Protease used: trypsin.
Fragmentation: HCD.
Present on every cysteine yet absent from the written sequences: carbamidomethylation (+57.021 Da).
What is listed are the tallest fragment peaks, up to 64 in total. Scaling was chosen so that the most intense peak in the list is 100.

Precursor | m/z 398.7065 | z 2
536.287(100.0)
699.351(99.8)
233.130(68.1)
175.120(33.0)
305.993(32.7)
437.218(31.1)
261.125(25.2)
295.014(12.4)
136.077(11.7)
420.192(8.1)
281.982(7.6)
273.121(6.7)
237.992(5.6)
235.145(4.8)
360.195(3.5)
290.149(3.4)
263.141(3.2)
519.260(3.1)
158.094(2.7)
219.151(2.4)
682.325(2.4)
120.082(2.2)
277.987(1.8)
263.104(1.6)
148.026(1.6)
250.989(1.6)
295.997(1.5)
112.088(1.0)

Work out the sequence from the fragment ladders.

For precursor m/z 398.7065 and charge 2+: neutral mass 795.398 Da.

y series from the C-terminal end, starting value H2O + H+ (19.018):
y1 175.120: +156.102 = R
y2 290.149: +115.029 = D
y3 437.218: +147.069 = F
y4 536.287: +99.069 = V
y5 699.351: +163.064 = Y
Intact peptide (MH+) less the final y ion: 97.05 = P

From the N-terminus, the b series, with one proton (1.007) as its origin:
b2 261.125: +260.118 = possibly L/I + M(+15.99), or P + Y (order not shown)
b3 360.195: +99.070 = V
Last b ion to MH+ minus water: 418.20 = a gap (residues unknown)

Record: peptide PYVFDR, matched; mass 795.392 Da, calculated.

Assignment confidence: 0.99
Interpreted peaks:
| m/z | ion |
|---|---|
| 112.088 | imm R-NH3 |
| 120.082 | imm F |
| 136.077 | imm Y |
| 158.094 | y1-NH3 |
| 175.120 | y1 |
| 233.130 | a2 |
| 235.145 | YV-CO internal |
| 261.125 | b2 |
| 263.104 | FD internal |
| 263.141 | YV internal |
| 273.121 | y2-NH3 |
| 290.149 | y2 |
| 360.195 | b3 |
| 420.192 | y3-NH3 |
| 437.218 | y3 |
| 519.260 | y4-NH3 |
| 536.287 | y4 |
| 682.325 | y5-NH3 |
| 699.351 | y5 |